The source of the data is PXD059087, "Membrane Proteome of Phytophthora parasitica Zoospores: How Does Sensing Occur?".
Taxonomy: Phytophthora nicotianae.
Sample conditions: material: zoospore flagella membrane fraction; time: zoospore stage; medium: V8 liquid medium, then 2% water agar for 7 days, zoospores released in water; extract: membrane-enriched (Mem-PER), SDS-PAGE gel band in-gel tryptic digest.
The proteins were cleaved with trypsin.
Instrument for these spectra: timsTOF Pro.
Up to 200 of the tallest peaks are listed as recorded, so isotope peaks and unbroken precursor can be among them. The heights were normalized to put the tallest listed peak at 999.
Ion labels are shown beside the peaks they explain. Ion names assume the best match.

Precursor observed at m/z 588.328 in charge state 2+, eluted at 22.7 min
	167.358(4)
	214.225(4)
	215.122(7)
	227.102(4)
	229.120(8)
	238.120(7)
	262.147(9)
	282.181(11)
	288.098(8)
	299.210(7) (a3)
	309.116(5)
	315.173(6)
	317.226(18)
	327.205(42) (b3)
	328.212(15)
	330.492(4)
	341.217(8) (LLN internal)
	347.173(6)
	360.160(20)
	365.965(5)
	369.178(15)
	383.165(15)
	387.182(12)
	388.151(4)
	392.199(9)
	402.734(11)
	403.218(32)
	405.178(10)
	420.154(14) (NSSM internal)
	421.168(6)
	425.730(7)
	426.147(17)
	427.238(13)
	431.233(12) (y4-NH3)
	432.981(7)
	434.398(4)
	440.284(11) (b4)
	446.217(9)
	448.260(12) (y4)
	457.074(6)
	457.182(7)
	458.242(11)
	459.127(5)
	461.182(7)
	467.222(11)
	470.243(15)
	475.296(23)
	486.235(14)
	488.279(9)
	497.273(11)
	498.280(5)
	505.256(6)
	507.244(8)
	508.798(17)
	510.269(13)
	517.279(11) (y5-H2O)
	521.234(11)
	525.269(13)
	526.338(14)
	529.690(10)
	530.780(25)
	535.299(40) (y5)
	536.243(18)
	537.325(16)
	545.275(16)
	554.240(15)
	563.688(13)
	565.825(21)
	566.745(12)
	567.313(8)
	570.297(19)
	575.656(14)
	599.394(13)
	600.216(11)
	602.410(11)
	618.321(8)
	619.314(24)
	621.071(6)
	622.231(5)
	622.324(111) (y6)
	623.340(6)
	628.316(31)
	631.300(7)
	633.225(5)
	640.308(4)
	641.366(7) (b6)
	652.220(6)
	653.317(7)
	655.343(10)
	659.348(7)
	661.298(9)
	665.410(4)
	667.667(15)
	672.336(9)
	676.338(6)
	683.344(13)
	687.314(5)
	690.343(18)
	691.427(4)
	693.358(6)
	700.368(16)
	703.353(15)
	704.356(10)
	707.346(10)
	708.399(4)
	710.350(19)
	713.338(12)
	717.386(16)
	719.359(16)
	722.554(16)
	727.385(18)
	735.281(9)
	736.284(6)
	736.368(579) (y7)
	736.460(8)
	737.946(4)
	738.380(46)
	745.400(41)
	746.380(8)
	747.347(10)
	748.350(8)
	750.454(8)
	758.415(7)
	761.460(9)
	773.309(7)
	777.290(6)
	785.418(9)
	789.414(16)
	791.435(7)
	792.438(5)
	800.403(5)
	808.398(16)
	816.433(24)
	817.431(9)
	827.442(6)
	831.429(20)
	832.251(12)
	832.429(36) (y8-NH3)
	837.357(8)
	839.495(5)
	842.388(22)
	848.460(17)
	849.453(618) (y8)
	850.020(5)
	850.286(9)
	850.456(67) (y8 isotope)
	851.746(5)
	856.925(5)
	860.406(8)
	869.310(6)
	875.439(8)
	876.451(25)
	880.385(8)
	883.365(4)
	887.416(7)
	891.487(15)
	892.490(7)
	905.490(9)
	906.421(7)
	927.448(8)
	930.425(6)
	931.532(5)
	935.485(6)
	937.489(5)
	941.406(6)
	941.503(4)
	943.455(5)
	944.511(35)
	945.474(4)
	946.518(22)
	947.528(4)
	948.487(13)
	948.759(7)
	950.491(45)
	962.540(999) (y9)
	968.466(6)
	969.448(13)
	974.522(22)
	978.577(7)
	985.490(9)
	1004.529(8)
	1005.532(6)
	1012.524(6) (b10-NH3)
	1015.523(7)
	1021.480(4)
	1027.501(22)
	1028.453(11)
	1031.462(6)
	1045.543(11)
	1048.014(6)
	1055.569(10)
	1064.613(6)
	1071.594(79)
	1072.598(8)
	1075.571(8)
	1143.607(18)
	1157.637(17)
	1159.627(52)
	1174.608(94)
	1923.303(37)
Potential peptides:
- NVLLNSSMVAK (very strong, 99%)
PTMs: none
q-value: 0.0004
Neutral mass: 1174.641 Da
Residues whose order the peaks leave open: N1-V2, M8-K11